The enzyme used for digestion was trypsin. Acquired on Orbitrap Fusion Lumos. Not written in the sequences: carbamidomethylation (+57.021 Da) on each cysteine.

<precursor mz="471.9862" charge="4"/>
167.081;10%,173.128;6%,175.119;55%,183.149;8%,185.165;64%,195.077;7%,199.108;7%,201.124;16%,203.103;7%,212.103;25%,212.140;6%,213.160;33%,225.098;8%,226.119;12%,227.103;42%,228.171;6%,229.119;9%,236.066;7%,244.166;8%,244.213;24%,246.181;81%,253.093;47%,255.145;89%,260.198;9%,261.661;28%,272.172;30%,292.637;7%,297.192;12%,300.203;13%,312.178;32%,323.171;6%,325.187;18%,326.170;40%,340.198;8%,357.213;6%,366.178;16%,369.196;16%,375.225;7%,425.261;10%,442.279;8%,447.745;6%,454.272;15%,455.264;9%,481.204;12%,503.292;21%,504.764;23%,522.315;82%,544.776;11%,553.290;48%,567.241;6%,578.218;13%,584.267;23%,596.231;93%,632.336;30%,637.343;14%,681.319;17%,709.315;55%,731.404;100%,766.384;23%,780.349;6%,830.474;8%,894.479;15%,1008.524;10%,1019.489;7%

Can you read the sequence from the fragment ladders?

Precursor at m/z 471.9862 and 4+, hence neutral mass 1883.916 Da.

y ladder, starting at 19.018 for water plus a proton, read from the C-terminus:
y1 175.119: +156.101 = R
y2 312.178: +137.059 = H
y3 425.261: +113.083 = L/I
y4 522.315: +97.054 = P
y5 637.343: +115.028 = D
y6 766.384: +129.041 = E
y7 894.479: +128.095 = K
y8 1008.524: +114.045 = N
Last y ion to MH+: 876.40 = a gap that this step does not resolve

The b ladder begins at 1.007 (a proton) and is read from the N-terminus:
b2 253.093: +252.086 = possibly D + H
b3 366.178: +113.085 = L/I
b4 481.204: +115.026 = D
b5 596.231: +115.027 = D
b6 709.315: +113.084 = L/I
b7 780.349: +71.034 = A

Across the two ladders, b 780.349 to the complement of y 1008.524: 97.06 = P

Together the steps give <gap 252.086>LDDLAPNKEDPLHR, with each open stretch written as its mass. L stands for leucine or isoleucine, which have the same mass.

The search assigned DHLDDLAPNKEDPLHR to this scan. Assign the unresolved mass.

DH weighs 252.086, for the gap of 252.086.
Peptide mass: 1883.913 Da (calculated).

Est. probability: 0.99
Peak annotations: y1 = 175.119 | y2 = 312.178 | y3 = 425.261 | y4 = 522.315 | y4 2+ = 261.661 | y5 = 637.343 | y6 = 766.384 | y7 = 894.479 | y7 2+ = 447.745 | y8 = 1008.524 | y8 2+ = 504.764 | y9 2+ = 553.290 | y9 3+ = 369.196 | b2 = 253.093 | b3 = 366.178 | b4 = 481.204 | b5 = 596.231 | b6 = 709.315 | b7 = 780.349 | y9-NH3 2+ = 544.776 | b5-H2O = 578.218 | a2 = 225.098 | a6 = 681.319 | internal-LD-CO = 201.124 | internal-PN = 212.103 | internal-LD = 229.119 | internal-DPL = 326.170 | internal-PNK = 340.198 | internal-PNKED = 584.267